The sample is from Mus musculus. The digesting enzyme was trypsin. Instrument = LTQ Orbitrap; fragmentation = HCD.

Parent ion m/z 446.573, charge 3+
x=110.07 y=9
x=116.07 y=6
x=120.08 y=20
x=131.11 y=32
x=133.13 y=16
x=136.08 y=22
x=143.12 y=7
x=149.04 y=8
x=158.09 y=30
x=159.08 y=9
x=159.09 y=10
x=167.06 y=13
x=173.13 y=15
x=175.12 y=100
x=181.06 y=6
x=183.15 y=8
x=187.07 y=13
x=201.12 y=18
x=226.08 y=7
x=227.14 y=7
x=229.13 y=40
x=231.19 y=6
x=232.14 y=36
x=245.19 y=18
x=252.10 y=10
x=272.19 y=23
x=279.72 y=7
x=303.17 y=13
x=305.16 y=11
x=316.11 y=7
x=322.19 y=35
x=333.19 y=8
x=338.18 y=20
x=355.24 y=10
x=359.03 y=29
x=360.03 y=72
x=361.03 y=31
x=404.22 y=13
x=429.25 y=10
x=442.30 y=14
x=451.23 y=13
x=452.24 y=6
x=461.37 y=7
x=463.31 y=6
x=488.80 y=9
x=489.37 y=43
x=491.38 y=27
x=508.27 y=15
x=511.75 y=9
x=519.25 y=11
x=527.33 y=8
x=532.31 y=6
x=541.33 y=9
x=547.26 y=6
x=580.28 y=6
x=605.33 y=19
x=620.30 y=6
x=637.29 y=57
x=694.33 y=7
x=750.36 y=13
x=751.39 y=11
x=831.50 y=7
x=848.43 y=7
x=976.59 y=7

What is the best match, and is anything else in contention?
(+28.03)-SK(+28.03)FADLTDAASR
ID confidence: fairly high, 90%
Other candidates: nothing close

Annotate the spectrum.
y_1 175.12
y_1-NH3 158.09
b_2 272.19
imm F 120.08
b_5 605.33
y_4 404.22
y_9-H2O++ 451.23
b_5++ 303.17
y_5 519.25
y_3 333.19
y_6 620.30
b_1 116.07

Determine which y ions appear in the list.
y1, y3, y4, y5 and y6.